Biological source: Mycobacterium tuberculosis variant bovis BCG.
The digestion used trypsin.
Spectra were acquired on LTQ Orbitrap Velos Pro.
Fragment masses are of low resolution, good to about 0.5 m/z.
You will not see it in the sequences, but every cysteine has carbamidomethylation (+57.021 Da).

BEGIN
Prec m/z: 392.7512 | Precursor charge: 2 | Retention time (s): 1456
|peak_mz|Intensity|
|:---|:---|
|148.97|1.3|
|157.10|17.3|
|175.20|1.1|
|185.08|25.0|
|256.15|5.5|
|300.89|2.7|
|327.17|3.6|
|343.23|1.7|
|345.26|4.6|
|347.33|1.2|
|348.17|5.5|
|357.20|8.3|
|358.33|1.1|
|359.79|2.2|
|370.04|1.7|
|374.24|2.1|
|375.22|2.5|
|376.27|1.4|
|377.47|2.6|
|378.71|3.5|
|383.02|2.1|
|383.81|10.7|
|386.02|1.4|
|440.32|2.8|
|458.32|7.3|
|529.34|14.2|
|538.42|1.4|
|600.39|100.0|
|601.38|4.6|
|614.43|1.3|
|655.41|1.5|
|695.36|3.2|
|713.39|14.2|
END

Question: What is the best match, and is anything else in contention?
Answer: {"ALAALPTK": "confident"}

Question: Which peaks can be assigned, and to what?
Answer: y6 (600.39), b2 (185.08), a2 (157.10), y5 (529.34), y7 (713.39), parent-H2O++ (383.81), y7++ (357.20), y4 (458.32), b3 (256.15), y6 13C (601.38), y3 (345.26), y7-H2O (695.36), y6++ (300.89)